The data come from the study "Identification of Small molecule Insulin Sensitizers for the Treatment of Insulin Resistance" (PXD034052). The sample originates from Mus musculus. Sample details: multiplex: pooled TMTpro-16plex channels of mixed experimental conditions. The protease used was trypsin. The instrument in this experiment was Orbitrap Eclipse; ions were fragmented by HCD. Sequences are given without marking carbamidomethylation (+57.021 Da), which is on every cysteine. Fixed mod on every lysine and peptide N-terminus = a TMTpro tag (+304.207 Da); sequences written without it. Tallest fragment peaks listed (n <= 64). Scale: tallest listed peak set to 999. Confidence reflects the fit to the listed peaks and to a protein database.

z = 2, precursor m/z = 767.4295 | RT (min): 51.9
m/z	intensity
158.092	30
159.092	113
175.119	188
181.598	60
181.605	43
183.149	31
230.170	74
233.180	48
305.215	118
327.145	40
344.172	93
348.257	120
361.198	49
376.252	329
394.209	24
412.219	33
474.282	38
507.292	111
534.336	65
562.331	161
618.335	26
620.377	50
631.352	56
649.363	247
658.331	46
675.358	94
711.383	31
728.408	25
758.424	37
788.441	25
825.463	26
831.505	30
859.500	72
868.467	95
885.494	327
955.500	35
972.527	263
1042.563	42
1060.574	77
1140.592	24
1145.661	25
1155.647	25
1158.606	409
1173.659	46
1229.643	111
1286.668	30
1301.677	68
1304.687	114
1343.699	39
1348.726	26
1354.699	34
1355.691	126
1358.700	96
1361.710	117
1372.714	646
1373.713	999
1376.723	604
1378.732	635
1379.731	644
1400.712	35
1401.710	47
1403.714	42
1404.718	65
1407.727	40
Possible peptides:
1. AWSPIGGSLWR: 99%
Chemical formula: C66[13C]7H109N17[15N]2O17
Mass error: +1.3 ppm
Bonds covered: 9 of 10
Taxon: Mus musculus
Specificity: one end was not made by the enzyme
Order not shown by the fragments: G7-S8
Fragment ions: y10 1158.606 | b1 376.252 | y8 885.494 | y9 972.527 | b3 649.363 | y1 175.119 | b2 562.331 | a1 348.257 | tag ion 305.215 | immonium W 159.092 | y8-17 868.467 | y6 675.358 | y2-17 344.172 | b8 1060.574 | b5 859.500 | a2 534.336 | b3-18 631.352 | y2 361.198 | y6-17 658.331 | b9 1173.659 | b8-18 1042.563 | y3 474.282 | prec-18^2+ 758.424 | y9-17 955.500 | internal PIGGS 412.219 | a5 831.505 | y1-17 158.092 | y5 618.335 | b4-18 728.408 | b9-18 1155.647 | a9 1145.661 | y7 788.441 | y10-18 1140.592